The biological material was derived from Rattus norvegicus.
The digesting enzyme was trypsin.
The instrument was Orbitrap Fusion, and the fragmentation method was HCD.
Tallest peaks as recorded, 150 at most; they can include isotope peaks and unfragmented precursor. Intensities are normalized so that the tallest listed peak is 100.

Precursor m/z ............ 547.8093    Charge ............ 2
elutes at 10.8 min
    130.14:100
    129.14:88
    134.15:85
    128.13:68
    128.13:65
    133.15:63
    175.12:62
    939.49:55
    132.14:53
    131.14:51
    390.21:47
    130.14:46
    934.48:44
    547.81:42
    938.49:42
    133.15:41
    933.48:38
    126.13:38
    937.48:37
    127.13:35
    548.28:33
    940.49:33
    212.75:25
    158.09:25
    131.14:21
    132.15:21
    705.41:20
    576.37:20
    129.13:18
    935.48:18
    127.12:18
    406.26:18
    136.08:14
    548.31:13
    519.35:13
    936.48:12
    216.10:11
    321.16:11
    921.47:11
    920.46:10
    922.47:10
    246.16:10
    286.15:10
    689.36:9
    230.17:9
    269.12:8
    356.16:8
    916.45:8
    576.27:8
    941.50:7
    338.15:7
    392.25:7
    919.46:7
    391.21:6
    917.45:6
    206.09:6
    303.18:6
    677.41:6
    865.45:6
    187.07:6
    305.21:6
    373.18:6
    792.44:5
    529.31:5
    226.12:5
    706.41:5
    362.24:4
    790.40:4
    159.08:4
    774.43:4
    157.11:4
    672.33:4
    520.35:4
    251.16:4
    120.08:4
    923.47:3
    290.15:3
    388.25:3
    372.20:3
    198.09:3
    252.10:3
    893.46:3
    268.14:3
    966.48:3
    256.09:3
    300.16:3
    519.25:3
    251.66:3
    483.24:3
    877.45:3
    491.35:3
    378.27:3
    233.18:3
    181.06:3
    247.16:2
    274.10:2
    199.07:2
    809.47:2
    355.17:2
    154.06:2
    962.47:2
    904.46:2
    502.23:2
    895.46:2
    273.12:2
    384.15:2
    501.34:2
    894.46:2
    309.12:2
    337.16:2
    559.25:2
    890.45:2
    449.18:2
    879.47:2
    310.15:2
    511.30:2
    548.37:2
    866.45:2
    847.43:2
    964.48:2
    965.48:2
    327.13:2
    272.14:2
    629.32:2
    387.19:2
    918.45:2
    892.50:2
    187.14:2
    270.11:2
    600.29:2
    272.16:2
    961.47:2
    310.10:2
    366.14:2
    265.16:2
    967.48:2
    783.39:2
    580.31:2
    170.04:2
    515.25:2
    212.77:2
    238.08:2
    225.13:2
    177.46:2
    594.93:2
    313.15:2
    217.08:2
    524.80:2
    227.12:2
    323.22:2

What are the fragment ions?
175.12: y1 +R
303.18: y2 +Q
390.21: y3 +S
519.25: y4 +E
576.27: y5 +G
689.36: y6 +L
406.26: b1 +[TMTpro]-T
519.35: b2 +L
576.37: b3 +G
705.41: b4 +E
792.44: b5 +S
157.11: y1-H2O
158.09: y1-NH3
286.15: y2-NH3
372.20: y3-H2O
373.18: y3-NH3
502.23: y4-NH3
559.25: y5-NH3
672.33: y6-NH3
501.34: b2-H2O
774.43: b5-H2O
378.27: a1
491.35: a2
677.41: a4
547.81: prec 2+
256.09: internal GES-H2O
274.10: internal GES
300.16: internal LGE
387.19: internal LGES
305.21: intact tag
126.13: reporter
127.12: reporter
127.13: reporter
128.13: reporter
128.13: reporter
129.13: reporter
129.14: reporter
130.14: reporter
130.14: reporter
131.14: reporter
131.14: reporter
132.14: reporter
132.15: reporter
133.15: reporter
133.15: reporter
134.15: reporter
391.21: y3 isotope
520.35: b2 isotope
548.31: prec 2+ isotope
706.41: b4 isotope

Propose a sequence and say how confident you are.
[TMTpro]-TLGESQR
Probability: 0.99
Competing matches: -